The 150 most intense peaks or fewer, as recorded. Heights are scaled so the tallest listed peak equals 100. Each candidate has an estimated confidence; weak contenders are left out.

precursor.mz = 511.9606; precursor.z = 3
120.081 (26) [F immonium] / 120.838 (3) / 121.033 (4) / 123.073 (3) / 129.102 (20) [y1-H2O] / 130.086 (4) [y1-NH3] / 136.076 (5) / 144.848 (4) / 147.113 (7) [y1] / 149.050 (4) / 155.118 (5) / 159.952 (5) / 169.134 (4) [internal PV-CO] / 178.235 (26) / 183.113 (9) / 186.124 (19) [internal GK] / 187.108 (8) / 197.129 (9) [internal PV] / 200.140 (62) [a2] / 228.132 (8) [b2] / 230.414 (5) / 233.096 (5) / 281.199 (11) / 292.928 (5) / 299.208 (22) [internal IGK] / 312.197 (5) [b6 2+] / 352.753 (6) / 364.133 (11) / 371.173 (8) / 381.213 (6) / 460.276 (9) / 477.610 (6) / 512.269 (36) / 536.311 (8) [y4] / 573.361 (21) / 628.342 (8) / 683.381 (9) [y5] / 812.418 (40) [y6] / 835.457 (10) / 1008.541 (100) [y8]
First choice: NIGKLPVEFEFIK, probability 99%
Formula: C74H116N16O19; Precursor mass error: -0.2 ppm; Explained intensity: 60%; Bonds covered: 7 of 12; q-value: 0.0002; Protein match: phosphoinositide 5-phosphatase (LOC113501180, A0A7E5WBD8); Residues: 546-558; Order not fixed by the main ion series: N1-I2, G3-L5, E10-I12

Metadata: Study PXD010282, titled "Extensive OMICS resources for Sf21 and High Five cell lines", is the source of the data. Species listed for the study: Spodoptera frugiperda and Trichoplusia ni. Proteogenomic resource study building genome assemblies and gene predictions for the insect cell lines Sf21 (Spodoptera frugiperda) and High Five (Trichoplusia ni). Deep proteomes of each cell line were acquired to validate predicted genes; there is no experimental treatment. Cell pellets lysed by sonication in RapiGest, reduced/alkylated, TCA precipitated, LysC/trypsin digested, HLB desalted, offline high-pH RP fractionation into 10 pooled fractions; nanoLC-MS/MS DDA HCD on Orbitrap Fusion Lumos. Conditions of this sample: strain: High Five; material: cells; extract: tryptic peptides, high pH reversed-phase prefractionated; method: MaxQuant Andromeda peak list, HCD FTMS. Digestion was done with trypsin. The peak lists were processed by MaxQuant, which moves fragments of known charge to their 1+ m/z.